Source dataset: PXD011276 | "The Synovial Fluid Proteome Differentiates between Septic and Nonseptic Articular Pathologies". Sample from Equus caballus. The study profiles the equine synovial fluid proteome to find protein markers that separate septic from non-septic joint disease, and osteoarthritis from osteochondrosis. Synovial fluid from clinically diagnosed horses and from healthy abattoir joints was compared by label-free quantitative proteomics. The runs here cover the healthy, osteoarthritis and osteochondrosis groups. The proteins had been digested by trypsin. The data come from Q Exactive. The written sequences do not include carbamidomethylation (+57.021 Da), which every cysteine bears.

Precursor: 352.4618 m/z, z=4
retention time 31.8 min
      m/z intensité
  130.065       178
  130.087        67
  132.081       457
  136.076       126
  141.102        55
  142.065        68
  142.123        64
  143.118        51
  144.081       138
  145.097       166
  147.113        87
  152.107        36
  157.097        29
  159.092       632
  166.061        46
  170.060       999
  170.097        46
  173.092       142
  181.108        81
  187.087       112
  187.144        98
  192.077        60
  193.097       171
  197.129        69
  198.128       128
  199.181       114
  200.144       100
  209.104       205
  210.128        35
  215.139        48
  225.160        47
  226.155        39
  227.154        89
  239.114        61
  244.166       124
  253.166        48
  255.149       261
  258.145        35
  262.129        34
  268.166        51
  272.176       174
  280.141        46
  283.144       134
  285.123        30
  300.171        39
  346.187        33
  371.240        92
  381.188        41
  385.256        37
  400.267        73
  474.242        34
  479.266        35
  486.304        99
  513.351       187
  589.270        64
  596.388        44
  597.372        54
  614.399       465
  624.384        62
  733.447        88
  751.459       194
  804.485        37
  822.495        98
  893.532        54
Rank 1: WILTAAHTLRPK
Confidence in the match: near certain, 99%
Modified residues: none
Molecular formula: C66H107N19O15
Theoretical neutral mass: 1405.8194 Da
Explained intensity: 35%
Backbone bonds with an ion: 9 of 11
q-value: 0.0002
Protein: Complement C1r subcomponent (C1R, F6Z5L1)
Species: Equus caballus
Residues whose order the peaks leave open: W1-I2, L3-T4
Labelled peaks: y1 147.113 | y2 244.166 | y3 400.267 | y4 513.351 | y5 614.399 | y6 751.459 | y7 822.495 | y8 893.532 | b2 300.171 | y1-NH3 130.087 | y2-H2O 226.155 | y5-H2O 596.388 | y5-NH3 597.372 | y6-H2O 733.447 | y7-H2O 804.485 | a2 272.176 | a3 385.256 | int(AAH) 280.141 | int(TLR) 371.240 | int(TAAH) 381.188 | immonium W 159.092